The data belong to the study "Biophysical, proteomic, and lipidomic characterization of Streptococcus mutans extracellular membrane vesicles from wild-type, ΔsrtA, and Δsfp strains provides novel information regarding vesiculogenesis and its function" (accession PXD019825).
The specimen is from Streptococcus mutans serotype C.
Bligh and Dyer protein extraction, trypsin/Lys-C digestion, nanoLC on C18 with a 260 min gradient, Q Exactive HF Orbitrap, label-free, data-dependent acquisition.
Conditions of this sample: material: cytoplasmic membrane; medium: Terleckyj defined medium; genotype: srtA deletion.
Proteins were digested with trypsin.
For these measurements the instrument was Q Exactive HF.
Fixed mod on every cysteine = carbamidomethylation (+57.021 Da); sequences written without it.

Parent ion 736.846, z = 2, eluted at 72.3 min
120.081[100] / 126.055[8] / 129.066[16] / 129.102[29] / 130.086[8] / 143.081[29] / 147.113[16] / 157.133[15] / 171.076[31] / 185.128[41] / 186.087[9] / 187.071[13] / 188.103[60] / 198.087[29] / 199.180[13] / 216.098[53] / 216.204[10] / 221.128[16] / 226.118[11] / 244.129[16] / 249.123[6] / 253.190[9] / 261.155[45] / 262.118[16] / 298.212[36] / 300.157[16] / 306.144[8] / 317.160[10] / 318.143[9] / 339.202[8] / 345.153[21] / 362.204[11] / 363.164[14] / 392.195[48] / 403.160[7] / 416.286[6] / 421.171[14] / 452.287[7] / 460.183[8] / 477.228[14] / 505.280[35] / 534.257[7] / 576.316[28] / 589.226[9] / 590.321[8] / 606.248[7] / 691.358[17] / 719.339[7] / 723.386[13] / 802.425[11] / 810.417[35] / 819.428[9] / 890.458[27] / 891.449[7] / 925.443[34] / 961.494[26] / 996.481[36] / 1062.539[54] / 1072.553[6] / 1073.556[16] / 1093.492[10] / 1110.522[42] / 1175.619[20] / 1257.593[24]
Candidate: NTFNADSFALMNK [confident]
PTMs: none
Formula: C64H97N17O21S
Calculated monoisotopic mass: 1471.6766 Da
Bond coverage: 11 of 12
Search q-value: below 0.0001
Source protein: D-3-phosphoglycerate dehydrogenase (IGS65_000500, A0AAX1K2S6)
Location: 209-221
Taxon: Streptococcus mutans
Precursor neutral mass: 1471.677 Da
Order not fixed by the main ion series: N1-T2
Assignments:
120.081,immonium F
188.103,a2
216.098,b2
392.195,y3
261.155,y2
1110.522,y10
996.481,y9
505.280,y4
810.417,y7
925.443,y8
129.102,y1-H2O
198.087,b2-H2O
576.316,y5
1257.593,y11
345.153,b3-H2O
244.129,y2-NH3
221.128,internal-TF-CO
262.118,internal-FN
147.113,y1
363.164,b3
421.171,internal-ADSF
723.386,y6
187.071,internal-AD
1093.492,y10-NH3
186.087,internal-NA
130.086,y1-NH3
306.144,internal-SFA
460.183,b4-NH3
249.123,internal-TF
Probable co-eluting peptide: LAIITAAQTLDNTK (2+), giving b2 185.128, b3 298.212, y3 362.204, y4 477.228, y6 691.358, y8 890.458, y9 961.494, y10 1062.539, y11 1175.619